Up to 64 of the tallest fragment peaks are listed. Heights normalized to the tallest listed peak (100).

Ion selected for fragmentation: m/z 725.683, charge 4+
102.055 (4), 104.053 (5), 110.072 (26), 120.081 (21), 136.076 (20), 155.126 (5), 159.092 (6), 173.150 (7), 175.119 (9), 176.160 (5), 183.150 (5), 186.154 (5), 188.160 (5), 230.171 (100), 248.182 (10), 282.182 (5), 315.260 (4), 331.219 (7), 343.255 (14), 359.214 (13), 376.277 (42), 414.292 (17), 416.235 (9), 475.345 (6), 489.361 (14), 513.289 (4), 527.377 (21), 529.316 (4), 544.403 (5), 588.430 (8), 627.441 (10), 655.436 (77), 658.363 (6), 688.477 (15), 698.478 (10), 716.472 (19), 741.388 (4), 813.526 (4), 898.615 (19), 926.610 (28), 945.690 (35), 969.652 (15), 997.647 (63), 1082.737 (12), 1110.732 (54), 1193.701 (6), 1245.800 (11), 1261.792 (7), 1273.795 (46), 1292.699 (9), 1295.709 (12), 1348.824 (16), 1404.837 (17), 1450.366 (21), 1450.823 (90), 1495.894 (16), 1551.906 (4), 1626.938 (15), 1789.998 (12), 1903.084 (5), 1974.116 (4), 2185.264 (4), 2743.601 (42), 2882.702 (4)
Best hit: (+229.16)-EK(+229.16)PLALYMFSSNDK(+229.16)VIK(+229.16) (99%)
Chemical formula: C123[13C]16H227N25[15N]4O34S
Explained intensity: 61%
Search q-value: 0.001
Taxon: Homo sapiens
Neutral mass: 2898.703 Da
Annotated peaks: 376.277 = y1+ | 489.361 = y2+ | 588.430 = y3+ | 945.690 = y4+ | 1261.792 = y7+ | 1348.824 = y8+ | 1495.894 = y9+ | 1626.938 = y10+ | 1789.998 = y11+ | 1903.084 = y12+ | 1974.116 = y13+ | 359.214 = b1+ | 716.472 = b2+ | 813.526 = b3+ | 926.610 = b4+ | 997.647 = b5+ | 1110.732 = b6+ | 1273.795 = b7+ | 1404.837 = b8+ | 1551.906 = b9+ | 331.219 = a1+ | 688.477 = a2+ | 898.615 = a4+ | 969.652 = a5+ | 1082.737 = a6+ | 1245.800 = a7+ | 1450.366 = precursor++ | 282.182 = internal PLA | 102.055 = imm. E | 104.053 = imm. M | 120.081 = imm. F | 136.076 = imm. Y | 230.171 = cleaved tag

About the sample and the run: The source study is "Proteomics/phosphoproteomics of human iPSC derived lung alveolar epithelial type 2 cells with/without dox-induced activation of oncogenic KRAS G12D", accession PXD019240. The origin of the sample is Homo sapiens. Sample details: strain: iPSC line with NKX2-1 GFP and SFTPC tdTomato reporters; material: iPSC-derived alveolar epithelial type 2 cells; genotype: doxycycline-inducible KRAS G12D in AAVS1; extract: whole proteome; tmt mix: doxycycline vs vehicle. Digested with trypsin. Mass spectrometer: Q Exactive HF-X. The peak lists were processed by MaxQuant, which moves fragments of known charge to their 1+ m/z.